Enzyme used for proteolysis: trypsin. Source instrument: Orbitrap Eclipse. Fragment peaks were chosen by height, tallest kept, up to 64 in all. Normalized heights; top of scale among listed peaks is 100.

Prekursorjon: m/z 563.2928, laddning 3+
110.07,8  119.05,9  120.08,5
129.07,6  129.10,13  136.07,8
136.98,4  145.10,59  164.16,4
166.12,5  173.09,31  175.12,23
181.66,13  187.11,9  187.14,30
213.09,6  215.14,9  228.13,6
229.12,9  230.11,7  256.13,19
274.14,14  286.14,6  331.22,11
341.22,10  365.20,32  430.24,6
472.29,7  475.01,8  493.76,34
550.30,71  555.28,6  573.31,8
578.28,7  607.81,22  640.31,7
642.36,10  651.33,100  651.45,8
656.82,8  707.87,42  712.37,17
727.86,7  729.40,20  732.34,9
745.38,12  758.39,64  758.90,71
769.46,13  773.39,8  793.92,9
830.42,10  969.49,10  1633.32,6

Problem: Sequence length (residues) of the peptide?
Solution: A total of 16 residues.

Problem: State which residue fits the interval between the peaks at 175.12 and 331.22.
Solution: The difference is 156.10, which corresponds to arginine (R), residue mass 156.10.

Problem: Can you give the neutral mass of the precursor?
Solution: Neutral mass = 3 × (m/z − 1.00728) = 1686.857 Da.

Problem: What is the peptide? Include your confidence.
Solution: TATLSDLGAEPATERR
Conf.: secure
Alternatives: none

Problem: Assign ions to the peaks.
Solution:
129.07: int(GA)
145.10: a(2)
166.12: y(2)++
173.09: b(2)
175.12: y(1)
187.14: int(TL-CO)
215.14: int(TL)
229.12: int(DL)
256.13: b(3)-H2O
274.14: b(3)
286.14: int(DLG)
331.22: y(2)
365.20: y(6)++
493.76: y(9)++
550.30: y(10)++
607.81: y(11)++
651.33: y(12)++
707.87: y(13)++
712.37: y(6)-NH3
729.40: y(6)
758.39: y(14)++
758.90: y(14)++ iso1
793.92: y(15)++
830.42: b(9)
969.49: y(9)-NH3

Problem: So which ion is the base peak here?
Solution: The identity of the m/z 651.33 peak is y(12)++: the last 12 residues (SDLGAEPATERR), charge 2+.

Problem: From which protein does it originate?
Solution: Putative S-adenosyl-L-methionine-dependent methyltransferase Rv0830 (Rv0830, P9WFI3), residues 136 to 151.

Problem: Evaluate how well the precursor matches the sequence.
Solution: The calculated m/z is 563.2918, so the error is +1.7 ppm.